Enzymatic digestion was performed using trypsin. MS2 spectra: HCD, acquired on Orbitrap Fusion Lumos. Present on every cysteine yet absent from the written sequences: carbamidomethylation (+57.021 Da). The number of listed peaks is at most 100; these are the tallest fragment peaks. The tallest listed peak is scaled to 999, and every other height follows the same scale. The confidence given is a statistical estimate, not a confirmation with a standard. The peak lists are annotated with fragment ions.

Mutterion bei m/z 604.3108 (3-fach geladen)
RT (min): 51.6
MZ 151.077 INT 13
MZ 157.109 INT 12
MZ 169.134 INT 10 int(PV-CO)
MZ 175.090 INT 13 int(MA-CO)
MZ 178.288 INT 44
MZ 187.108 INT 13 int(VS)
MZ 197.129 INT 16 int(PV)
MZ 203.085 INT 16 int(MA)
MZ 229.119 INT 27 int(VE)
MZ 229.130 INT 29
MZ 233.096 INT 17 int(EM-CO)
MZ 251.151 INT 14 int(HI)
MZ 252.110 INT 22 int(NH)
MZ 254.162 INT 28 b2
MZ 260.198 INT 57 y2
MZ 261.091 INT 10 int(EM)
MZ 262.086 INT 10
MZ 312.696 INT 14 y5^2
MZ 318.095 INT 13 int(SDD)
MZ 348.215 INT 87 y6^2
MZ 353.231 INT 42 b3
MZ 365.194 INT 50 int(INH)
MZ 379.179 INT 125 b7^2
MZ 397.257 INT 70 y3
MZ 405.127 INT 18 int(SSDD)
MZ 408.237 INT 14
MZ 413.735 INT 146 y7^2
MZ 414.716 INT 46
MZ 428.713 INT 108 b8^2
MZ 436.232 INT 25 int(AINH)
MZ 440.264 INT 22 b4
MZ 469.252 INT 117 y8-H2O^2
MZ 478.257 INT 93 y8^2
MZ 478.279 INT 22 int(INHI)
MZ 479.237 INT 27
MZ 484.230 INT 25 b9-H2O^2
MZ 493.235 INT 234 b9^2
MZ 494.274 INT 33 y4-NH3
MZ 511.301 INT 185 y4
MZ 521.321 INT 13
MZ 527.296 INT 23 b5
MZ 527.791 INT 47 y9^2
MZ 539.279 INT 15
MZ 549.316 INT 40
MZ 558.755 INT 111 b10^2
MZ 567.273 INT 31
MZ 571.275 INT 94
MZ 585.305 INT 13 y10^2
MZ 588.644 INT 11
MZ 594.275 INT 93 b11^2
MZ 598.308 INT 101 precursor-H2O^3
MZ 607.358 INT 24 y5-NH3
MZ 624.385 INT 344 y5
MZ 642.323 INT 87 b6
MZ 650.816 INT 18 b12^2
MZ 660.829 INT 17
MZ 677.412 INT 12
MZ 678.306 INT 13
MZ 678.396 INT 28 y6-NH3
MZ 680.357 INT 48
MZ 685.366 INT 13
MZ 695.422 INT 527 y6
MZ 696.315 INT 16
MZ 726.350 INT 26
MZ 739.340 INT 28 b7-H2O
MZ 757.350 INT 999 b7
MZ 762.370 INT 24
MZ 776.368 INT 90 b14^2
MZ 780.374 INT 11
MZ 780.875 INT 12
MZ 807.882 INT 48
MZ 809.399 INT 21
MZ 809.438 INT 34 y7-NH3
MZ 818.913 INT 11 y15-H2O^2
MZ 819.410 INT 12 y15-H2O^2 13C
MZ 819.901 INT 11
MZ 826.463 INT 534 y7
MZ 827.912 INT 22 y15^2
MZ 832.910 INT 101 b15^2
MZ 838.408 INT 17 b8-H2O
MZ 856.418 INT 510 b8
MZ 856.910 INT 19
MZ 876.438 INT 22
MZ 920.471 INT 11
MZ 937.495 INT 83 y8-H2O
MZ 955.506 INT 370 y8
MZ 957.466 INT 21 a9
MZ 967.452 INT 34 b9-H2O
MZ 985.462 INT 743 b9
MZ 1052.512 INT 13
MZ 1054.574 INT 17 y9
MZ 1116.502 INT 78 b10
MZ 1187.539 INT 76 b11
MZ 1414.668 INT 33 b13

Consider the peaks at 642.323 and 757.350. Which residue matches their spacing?
For a gap of 115.027, the match is aspartate (D), with residue mass 115.027.

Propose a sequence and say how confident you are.
1. RPVSSDDVEMAINHIK - very high

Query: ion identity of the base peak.
m/z 757.350 = b7; the first 7 residues (RPVSSDD), charge 1+.

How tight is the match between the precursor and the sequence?
The calculated value is m/z 604.3087, and the resulting error is +3.4 ppm.

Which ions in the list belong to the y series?
y2, y3, y4, y5, y6, y7, y8, y9, y10 and y15.

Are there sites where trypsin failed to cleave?
None were missed.